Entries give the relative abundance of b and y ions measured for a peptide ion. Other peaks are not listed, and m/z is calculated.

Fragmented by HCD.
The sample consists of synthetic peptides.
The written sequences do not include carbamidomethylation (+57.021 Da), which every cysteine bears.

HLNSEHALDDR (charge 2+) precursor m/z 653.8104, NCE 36
(175.12, 54) (y1)
(251.15, 90) (b2)
(290.15, 94) (y2)
(359.67, 6) (b6^2)
(363.68, 7) (y6^2)
(365.19, 6) (b3)
(405.17, 9) (y3)
(471.72, 4) (y8^2)
(518.26, 7) (y4)
(528.74, 5) (y9^2)
(581.27, 10) (b5)
(585.28, 9) (y10^2)
(589.29, 20) (y5)
(718.33, 4) (b6)
(726.35, 37) (y6)
(789.36, 7) (b7)
(855.40, 12) (y7)
(942.43, 29) (y8)
(1017.47, 9) (b9)
(1056.47, 100) (y9)
(1169.55, 48) (y10)

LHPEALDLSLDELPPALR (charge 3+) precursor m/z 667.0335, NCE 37
(175.12, 9) (y1)
(228.65, 3) (y4^2)
(251.15, 19) (b2)
(277.18, 16) (y5^2)
(288.20, 2) (y2)
(359.24, 2) (y3)
(388.70, 1) (b7^2)
(445.24, 1) (b8^2)
(456.29, 19) (y4)
(477.25, 2) (b4)
(488.76, 2) (b9^2)
(548.28, 6) (b5)
(553.35, 100) (y5)
(661.37, 7) (b6)
(666.43, 14) (y6)
(776.39, 19) (b7)
(795.47, 11) (y7)
(889.48, 11) (b8)
(910.50, 16) (y8)
(976.51, 8) (b9)
(1023.58, 2) (y9)
(1110.62, 2) (y10)
(1204.62, 3) (b11)
(1333.66, 4) (b12)

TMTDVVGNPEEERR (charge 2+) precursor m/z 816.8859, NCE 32
(175.12, 30) (y1)
(233.10, 19) (b2)
(331.22, 20) (y2)
(449.17, 26) (b4)
(460.26, 5) (y3)
(493.74, 7) (y8^2)
(543.27, 19) (y9^2)
(548.24, 14) (b5)
(592.80, 100) (y10^2)
(700.84, 13) (y12^2)
(815.40, 16) (y6)
(929.44, 6) (y7)
(986.47, 15) (y8)
(1085.53, 14) (y9)

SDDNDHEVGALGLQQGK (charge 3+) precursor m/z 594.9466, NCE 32
(147.11, 2) (y1)
(203.07, 13) (b2)
(204.13, 8) (y2)
(287.17, 2) (y5^2)
(318.09, 2) (b3)
(332.19, 17) (y3)
(372.22, 8) (y7^2)
(407.14, 3) (b7^2)
(460.25, 17) (y4)
(485.18, 2) (b9^2)
(520.70, 3) (b10^2)
(573.34, 15) (y5)
(618.84, 3) (y12^2)
(630.36, 100) (y6)
(684.22, 7) (b6)
(733.37, 2) (y14^2)
(743.44, 22) (y7)
(790.89, 11) (y15^2)
(813.26, 18) (b7)
(848.40, 6) (y16^2)
(871.50, 14) (y9)
(912.33, 10) (b8)
(969.35, 22) (b9)
(970.57, 4) (y10)
(1040.39, 44) (b10)
(1099.61, 3) (y11)
(1153.48, 2) (b11)
(1210.50, 5) (b12)

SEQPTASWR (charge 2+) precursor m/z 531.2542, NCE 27
(175.12, 2) (y1)
(217.08, 24) (b2)
(310.66, 2) (y5^2)
(345.14, 16) (b3)
(359.19, 9) (y6^2)
(361.20, 3) (y2)
(423.22, 4) (y7^2)
(448.23, 10) (y3)
(519.27, 5) (y4)
(620.32, 6) (y5)
(717.37, 100) (y6)
(845.43, 11) (y7)

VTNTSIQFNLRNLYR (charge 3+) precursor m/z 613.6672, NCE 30
(175.12, 6) (y1)
(201.12, 18) (b2)
(315.17, 1) (b3)
(416.21, 2) (b4)
(474.77, 2) (y7^2)
(548.31, 7) (y8^2)
(565.31, 1) (y4)
(612.34, 18) (y9^2)
(668.88, 22) (y10^2)
(712.39, 45) (y11^2)
(762.92, 39) (y12^2)
(819.94, 100) (y13^2)
(870.46, 43) (y14^2)

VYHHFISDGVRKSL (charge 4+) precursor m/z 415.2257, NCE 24
(110.07, 4) (immonium H)
(132.10, 10) (y1)
(263.14, 4) (b2)
(269.13, 1) (b4^2)
(330.21, 18) (y6^2)
(342.67, 3) (b5^2)
(374.55, 3) (y10^3)
(387.73, 1) (y7^2)
(399.21, 3) (b6^2)
(400.20, 4) (b3)
(420.23, 10) (y11^3)
(431.24, 18) (y8^2)
(465.92, 88) (y12^3)
(487.79, 9) (y9^2)
(500.24, 4) (b8^2)
(509.60, 3) (b13^3)
(520.28, 100) (y13^3)
(537.26, 4) (b4)
(561.32, 12) (y10^2)
(629.85, 29) (y11^2)
(659.42, 3) (y6)
(684.33, 3) (b5)
(698.38, 13) (y12^2)
(861.48, 4) (y8)

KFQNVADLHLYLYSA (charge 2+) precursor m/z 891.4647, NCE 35
(177.09, 6) (y2)
(276.17, 4) (b2)
(340.15, 4) (y3)
(404.23, 5) (b3)
(518.27, 3) (b4)
(527.28, 100) (b9^2)
(583.82, 44) (b10^2)
(617.34, 4) (b5)
(665.35, 21) (b11^2)
(688.38, 2) (b6)
(721.89, 4) (b12^2)
(803.40, 14) (b7)
(866.44, 1) (y7)
(916.49, 32) (b8)
(1053.55, 7) (b9)
(1166.63, 4) (b10)
(1329.69, 1) (b11)

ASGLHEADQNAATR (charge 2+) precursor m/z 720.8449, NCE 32
(159.08, 2) (b2)
(175.12, 10) (y1)
(216.10, 12) (b3)
(276.17, 4) (y2)
(329.18, 4) (b4)
(347.20, 6) (y3)
(418.24, 6) (y4)
(466.24, 32) (b5)
(512.23, 1) (b10^2)
(532.28, 9) (y5)
(547.75, 4) (b11^2)
(556.76, 100) (y10^2)
(595.28, 28) (b6)
(613.30, 7) (y11^2)
(641.81, 16) (y12^2)
(660.34, 39) (y6)
(666.32, 8) (b7)
(685.33, 17) (y13^2)
(775.37, 27) (y7)
(781.35, 12) (b8)
(846.41, 77) (y8)
(909.41, 3) (b9)
(975.45, 92) (y9)
(1023.45, 4) (b10)
(1094.49, 4) (b11)
(1112.51, 45) (y10)
(1165.52, 3) (b12)
(1225.59, 2) (y11)
(1282.61, 2) (y12)

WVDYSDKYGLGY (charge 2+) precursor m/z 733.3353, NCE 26
(182.08, 25) (y1)
(239.10, 62) (y2)
(286.15, 88) (b2)
(352.19, 6) (y3)
(401.18, 42) (b3)
(409.21, 4) (y4)
(564.25, 5) (b4)
(572.27, 8) (y5)
(614.29, 1) (b10^2)
(642.80, 2) (b11^2)
(651.28, 2) (b5)
(700.37, 9) (y6)
(766.30, 3) (b6)
(815.39, 14) (y7)
(894.40, 2) (b7)
(902.43, 32) (y8)
(1057.46, 3) (b8)
(1065.49, 25) (y9)
(1114.48, 6) (b9)
(1180.52, 100) (y10)
(1227.57, 10) (b10)
(1279.58, 15) (y11)
(1284.59, 3) (b11)

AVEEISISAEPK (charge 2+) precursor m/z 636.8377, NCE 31
(147.11, 34) (y1)
(171.11, 32) (b2)
(244.17, 68) (y2)
(300.16, 25) (b3)
(373.21, 3) (y3)
(429.20, 43) (b4)
(444.25, 12) (y4)
(531.28, 36) (y5)
(542.28, 8) (b5)
(601.32, 5) (y11^2)
(644.36, 17) (y6)
(731.39, 100) (y7)
(844.48, 47) (y8)
(973.52, 29) (y9)
(1102.56, 18) (y10)

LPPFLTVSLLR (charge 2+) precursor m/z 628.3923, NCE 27
(211.14, 22) (b2)
(308.20, 1) (b3)
(455.27, 2) (b4)
(488.32, 2) (y4)
(523.32, 14) (y9^2)
(568.35, 3) (b5)
(571.85, 100) (y10^2)
(587.39, 2) (y5)
(688.44, 5) (y6)
(801.52, 3) (y7)
(948.59, 2) (y8)
(1045.64, 33) (y9)

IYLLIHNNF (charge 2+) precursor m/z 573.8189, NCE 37
(166.09, 14) (y1)
(277.15, 100) (b2)
(280.13, 2) (y2)
(390.24, 32) (b3)
(394.17, 12) (y3)
(503.32, 5) (b4)
(531.23, 88) (y4)
(644.32, 16) (y5)
(757.40, 16) (y6)
(870.48, 22) (y7)
(1033.55, 5) (y8)